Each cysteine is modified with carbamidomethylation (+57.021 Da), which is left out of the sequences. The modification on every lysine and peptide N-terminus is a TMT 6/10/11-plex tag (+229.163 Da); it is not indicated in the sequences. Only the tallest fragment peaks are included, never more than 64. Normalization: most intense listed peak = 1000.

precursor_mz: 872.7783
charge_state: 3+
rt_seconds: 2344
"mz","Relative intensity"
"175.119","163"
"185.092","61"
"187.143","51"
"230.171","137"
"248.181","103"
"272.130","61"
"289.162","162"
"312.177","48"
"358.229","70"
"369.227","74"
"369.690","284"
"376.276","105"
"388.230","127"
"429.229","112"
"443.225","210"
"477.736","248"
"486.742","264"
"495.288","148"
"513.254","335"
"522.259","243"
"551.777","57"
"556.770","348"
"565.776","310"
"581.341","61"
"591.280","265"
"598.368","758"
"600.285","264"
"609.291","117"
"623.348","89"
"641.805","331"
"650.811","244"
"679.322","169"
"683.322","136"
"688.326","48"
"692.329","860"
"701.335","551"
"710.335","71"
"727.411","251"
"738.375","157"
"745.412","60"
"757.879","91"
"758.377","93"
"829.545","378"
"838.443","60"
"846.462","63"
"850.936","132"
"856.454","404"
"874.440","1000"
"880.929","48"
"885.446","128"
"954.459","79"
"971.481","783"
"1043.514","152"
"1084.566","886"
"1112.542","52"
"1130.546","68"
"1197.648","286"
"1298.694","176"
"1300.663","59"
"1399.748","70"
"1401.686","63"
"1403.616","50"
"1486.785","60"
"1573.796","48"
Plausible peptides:
#1 QHQDFSASSTTILDEEPIVNR, high, 99%
Mods: only the fixed ones | Chemical formula: C109[13C]4H179N30[15N]O40 | Source protein: U4/U6.U5 tri-snRNP-associated protein 1 (Sart1, Q5XIW8) | Location: 622-642 | Order not shown by the fragments: P17-I18
Peak annotations: 1084.566 -> y9, 971.481 -> y8, 598.368 -> y5, 701.335 -> b11-H2O++, 856.454 -> y7, 556.770 -> b8-H2O++, 513.254 -> b7-H2O++, 565.776 -> b8++, 1197.648 -> y10, 369.690 -> b4++, 600.285 -> b9-H2O++, 486.742 -> b6++, 727.411 -> y6, 477.736 -> b6-H2O++, 650.811 -> b10-H2O++, 522.259 -> b7++, 443.225 -> b5++, 1298.694 -> y11, 175.119 -> y1, 289.162 -> y2, 738.375 -> b4, 1043.514 -> b7, 495.288 -> b2, 230.171 -> tag ion, 885.446 -> b5, 388.230 -> y3, 609.291 -> b9++, 758.377 -> b12-H2O++ M+1, 757.879 -> b12-H2O++, 623.348 -> b3, 954.459 -> b6-H2O, 710.335 -> b11++, 1399.748 -> y12, 358.229 -> b1, 1130.546 -> b8, 581.341 -> y5-NH3, 838.443 -> y7-H2O, 1486.785 -> y13, 1112.542 -> b8-H2O, 312.177 -> b3++, 1573.796 -> y14, 880.929 -> b14++

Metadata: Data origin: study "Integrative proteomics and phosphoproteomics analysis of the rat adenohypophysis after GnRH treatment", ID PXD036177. The sample was taken from Rattus norvegicus. The sample: material: adenohypophysis; multiplexed conditions: negative control and GnRH (gonadorelin) treated. Cleavage enzyme: trypsin. Which instrument and fragmentation? Q Exactive HF and HCD.